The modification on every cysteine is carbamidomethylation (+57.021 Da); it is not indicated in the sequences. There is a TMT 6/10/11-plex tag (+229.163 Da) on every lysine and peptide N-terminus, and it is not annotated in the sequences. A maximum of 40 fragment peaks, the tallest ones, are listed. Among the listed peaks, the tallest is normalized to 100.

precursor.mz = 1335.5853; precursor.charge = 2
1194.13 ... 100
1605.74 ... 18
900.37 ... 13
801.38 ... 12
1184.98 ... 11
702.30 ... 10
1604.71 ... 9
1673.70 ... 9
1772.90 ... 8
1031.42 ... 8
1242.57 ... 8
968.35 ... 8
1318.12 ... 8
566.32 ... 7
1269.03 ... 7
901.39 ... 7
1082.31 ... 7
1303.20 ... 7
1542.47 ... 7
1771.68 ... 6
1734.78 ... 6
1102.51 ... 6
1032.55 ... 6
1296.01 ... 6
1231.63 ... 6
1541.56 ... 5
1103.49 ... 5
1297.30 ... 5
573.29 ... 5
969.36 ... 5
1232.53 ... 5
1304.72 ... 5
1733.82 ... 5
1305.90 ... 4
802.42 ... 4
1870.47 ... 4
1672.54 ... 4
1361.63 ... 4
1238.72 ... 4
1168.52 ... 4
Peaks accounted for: 573.29 -> b3 +TLE; 702.30 -> b4 +E; 801.38 -> b5 +V; 900.37 -> b6 +V; 1031.42 -> b7 +M; 1102.51 -> b8 +A; 1231.63 -> b9 +E; 1604.71 -> b12 +EED; 1733.82 -> b13 +E; 566.32 -> y6-H3PO4; 968.35 -> y10-H3PO4; 1541.56 -> y15-H3PO4; 1672.54 -> y16-H3PO4; 1771.68 -> y17-H3PO4; 1772.90 -> b14-H2O; 802.42 -> b5 isotope; 901.39 -> b6 isotope; 969.36 -> y10-H3PO4 isotope; 1032.55 -> b7 isotope; 1103.49 -> b8 isotope; 1232.53 -> b9 isotope; 1734.78 -> b13 isotope
Peptide candidates:
#1 TLEEVVMAEEEDEGTDRPGS[Phospho]PA | 0.95
Precursor error: -2.2 ppm; Matched intensity: 41%; Backbone bonds with an ion: 9 of 21; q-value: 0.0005; Protein match: SAC3 domain-containing protein 1 (SAC3D1, A6NKF1); Residues: 383-404; Organism: Homo sapiens

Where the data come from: The sample material stems from Homo sapiens. The study examines how short (3 h) amino acid withdrawal remodels the phosphoproteome of cytosolic and nuclear fractions of HEK293T cells. Fractionated samples from fed and starved cells were combined by TMT labelling, enriched for phosphopeptides and split into high-pH fractions. The sample: strain: HEK293T; material: cells; extract: phosphopeptide enrichment (Fe-NTA); fraction: 2. Digestion protease: trypsin. Instrument used: Orbitrap Fusion Lumos. Fragmentation used: CID. MS2 resolution: low (0.5 m/z tolerance).